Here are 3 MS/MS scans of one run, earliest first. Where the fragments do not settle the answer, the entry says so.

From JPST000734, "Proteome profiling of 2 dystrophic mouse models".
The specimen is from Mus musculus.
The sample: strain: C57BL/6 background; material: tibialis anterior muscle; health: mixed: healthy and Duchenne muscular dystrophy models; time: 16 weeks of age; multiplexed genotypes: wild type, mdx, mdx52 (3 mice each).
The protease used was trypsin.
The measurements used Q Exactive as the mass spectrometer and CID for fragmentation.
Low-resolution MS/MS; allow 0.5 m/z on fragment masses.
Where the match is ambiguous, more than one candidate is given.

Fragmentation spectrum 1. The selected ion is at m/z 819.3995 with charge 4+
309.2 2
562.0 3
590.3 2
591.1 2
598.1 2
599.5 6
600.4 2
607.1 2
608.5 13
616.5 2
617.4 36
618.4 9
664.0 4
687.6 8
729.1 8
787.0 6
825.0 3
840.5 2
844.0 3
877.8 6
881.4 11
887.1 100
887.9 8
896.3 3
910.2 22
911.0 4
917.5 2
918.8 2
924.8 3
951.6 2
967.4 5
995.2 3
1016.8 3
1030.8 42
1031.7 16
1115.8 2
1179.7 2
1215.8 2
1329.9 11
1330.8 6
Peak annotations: y(4) (617.4), y(4)++ (309.2), y(7) (917.5), y(10) (1215.8), y(10)++ (608.5), y(13)++ (729.1), b(9)++ (562.0), b(17)++ (910.2), b(17)+++ (607.1), b(19)++ (995.2), b(20)++ (1030.8), b(26)++ (1329.9), b(26)+++ (887.1), y(4) 13C (618.4)
Likeliest peptide: [TMT6plex]-GGP[Oxidation]GERGEHGPP[Oxidation]GPAGFP[Oxidation]GAP[Oxidation]GQNGEP[Oxidation]GAK[TMT6plex] 25%; [TMT6plex]-GGP[Oxidation]GERGEHGPPGP[Oxidation]AGFP[Oxidation]GAP[Oxidation]GQNGEP[Oxidation]GAK[TMT6plex] 10%; none of these 65%
The doubt is over which residue is modified.

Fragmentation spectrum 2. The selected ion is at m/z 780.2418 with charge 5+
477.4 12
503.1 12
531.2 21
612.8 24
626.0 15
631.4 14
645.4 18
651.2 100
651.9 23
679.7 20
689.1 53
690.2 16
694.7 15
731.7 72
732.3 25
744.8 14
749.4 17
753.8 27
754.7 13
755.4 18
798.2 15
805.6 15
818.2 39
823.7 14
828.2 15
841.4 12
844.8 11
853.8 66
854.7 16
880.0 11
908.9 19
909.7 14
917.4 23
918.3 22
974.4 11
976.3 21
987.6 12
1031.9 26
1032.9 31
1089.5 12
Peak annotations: y(2) (477.4), y(5) (805.6), y(10)++ (818.2), y(11)++ (853.8), y(13)++ (974.4), y(15)++ (1089.5), b(7)++ (626.0), b(13)++ (976.3), b(13)+++ (651.2), b(14)++ (1032.9), b(15)+++ (731.7), y(8)++ or b(14)+++ (689.1), y(14)++ or b(21)+++ (1031.9)
Likeliest peptide: [TMT6plex]-K[TMT6plex]ALQE[Methyl]AHQQTLDDLQAEEDK[TMT6plex]VNTLTK[TMT6plex] 80%; none of these 20%

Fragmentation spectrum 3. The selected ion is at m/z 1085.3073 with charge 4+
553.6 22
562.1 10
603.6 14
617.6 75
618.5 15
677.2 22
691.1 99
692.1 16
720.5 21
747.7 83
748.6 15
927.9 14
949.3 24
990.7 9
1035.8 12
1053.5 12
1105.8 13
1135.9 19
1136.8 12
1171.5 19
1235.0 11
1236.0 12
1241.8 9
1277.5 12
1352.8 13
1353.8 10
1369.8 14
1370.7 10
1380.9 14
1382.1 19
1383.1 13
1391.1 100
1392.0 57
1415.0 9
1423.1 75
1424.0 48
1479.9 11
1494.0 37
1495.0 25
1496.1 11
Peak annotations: y(6) (720.5), y(11) (1241.8), y(12) (1369.8), y(20)++ (1236.0), y(23)++ (1423.1), y(23)+++ (949.3), y(24)++ (1479.9), b(5) (1105.8), b(5)++ (553.6), b(6)++ (617.6), b(7) (1380.9), b(8) (1494.0), b(8)++ (747.7), b(7)++ or y(16)+++ (691.1), y(12) 13C (1370.7), b(8) 13C (1495.0)
Likeliest peptide: [TMT6plex]-K[TMT6plex]IEFEQFLPMM[Oxidation]QAISN[Deamidated]NK[TMT6plex]DQGGYEDFVEGLR 30%; [TMT6plex]-K[TMT6plex]IEFEQFLPMM[Oxidation]QAISNN[Deamidated]K[TMT6plex]DQGGYEDFVEGLR 25%; [TMT6plex]-K[TMT6plex]IEFEQFLPMM[Oxidation]QAISNNK[TMT6plex]DQ[Deamidated]GGYEDFVEGLR 15%; [TMT6plex]-K[TMT6plex]IEFEQFLPMM[Oxidation]QAISNNK[TMT6plex]DQGGYEDFVEGLR picked at isotope +1 5%; none of these 25%